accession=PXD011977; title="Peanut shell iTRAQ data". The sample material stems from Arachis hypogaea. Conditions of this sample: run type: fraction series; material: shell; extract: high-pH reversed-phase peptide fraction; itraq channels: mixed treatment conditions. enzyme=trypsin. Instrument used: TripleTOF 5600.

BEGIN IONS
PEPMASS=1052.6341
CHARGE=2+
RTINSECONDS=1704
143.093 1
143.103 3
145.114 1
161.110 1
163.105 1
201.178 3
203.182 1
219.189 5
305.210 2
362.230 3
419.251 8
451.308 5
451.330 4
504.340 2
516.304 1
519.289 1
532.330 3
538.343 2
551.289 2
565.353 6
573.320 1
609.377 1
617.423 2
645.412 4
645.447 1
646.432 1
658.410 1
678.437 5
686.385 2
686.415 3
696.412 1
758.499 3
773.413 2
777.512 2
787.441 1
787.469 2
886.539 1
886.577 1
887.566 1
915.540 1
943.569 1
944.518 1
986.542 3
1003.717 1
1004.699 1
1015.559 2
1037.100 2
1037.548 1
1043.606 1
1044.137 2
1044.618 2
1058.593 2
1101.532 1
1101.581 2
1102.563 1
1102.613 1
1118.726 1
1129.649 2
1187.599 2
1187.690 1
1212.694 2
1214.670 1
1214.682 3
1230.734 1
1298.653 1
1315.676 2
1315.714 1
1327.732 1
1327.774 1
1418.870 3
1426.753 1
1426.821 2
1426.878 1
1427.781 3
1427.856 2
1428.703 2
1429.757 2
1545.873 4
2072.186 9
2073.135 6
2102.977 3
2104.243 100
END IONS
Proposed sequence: [iTRAQ8plex]-GGPGITQADLLVINK[iTRAQ8plex] (confidence 99%)
Theoretical neutral mass: 2103.2513 Da
Matched intensity: 56%
Neutral mass: 2103.254 Da
Order not fixed by the main ion series: Q7-A8
Peak labels:
* 451.308 = y1
* 565.353 = y2
* 678.437 = y3
* 777.512 = y4
* 1118.726 = y7
* 1418.870 = y10
* 362.230 = b1
* 419.251 = b2
* 516.304 = b3
* 573.320 = b4
* 686.415 = b5
* 787.469 = b6
* 986.542 = b8
* 1101.581 = b9
* 1214.670 = b10
* 1327.732 = b11
* 1426.821 = b12
* 1043.606 = precursor-H2O 2+
* 1044.137 = precursor-NH3 2+
* 2104.243 = precursor
* 305.210 = tag ion